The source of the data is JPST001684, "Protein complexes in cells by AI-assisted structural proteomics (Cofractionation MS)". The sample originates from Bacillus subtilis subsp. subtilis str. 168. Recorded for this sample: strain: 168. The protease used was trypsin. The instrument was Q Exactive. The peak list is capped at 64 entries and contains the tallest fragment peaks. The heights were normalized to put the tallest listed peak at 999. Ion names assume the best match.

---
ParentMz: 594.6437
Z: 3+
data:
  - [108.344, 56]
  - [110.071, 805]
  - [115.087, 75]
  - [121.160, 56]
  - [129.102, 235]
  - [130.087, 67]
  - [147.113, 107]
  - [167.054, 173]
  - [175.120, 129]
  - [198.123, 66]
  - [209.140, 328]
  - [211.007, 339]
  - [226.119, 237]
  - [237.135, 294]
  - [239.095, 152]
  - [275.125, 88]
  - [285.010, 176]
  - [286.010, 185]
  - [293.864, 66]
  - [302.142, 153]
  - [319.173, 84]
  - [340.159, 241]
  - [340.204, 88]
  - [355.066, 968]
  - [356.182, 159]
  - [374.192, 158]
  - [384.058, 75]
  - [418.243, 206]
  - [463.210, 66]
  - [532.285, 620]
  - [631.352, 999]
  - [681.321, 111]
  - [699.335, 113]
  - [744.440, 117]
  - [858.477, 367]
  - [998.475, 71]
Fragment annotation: 175.120 y1, 319.173 y3, 418.243 y4, 532.285 y5, 631.352 y6, 744.440 y7, 858.477 y8, 237.135 b2, 374.192 b3, 699.335 b6, 302.142 y3-NH3, 356.182 b3-H2O, 681.321 b6-H2O, 209.140 a2, 198.123 internal PQ-CO, 226.119 internal PQ, 275.125 internal HH, 110.071 imm(H)
Possible identities:
1. HVHHTSPQNIVNVSGR, probability 99%
PTMs: none | Monoisotopic mass: 1780.9081 Da | Intensity explained: 61% | Source protein: Transcription-repair-coupling factor (mfd, P37474) | Taxon: Bacillus subtilis | Measured neutral mass: 1780.909 Da | Order not fixed by the main ion series: H1-V2, H4-S6, P7-Q8, S14-G15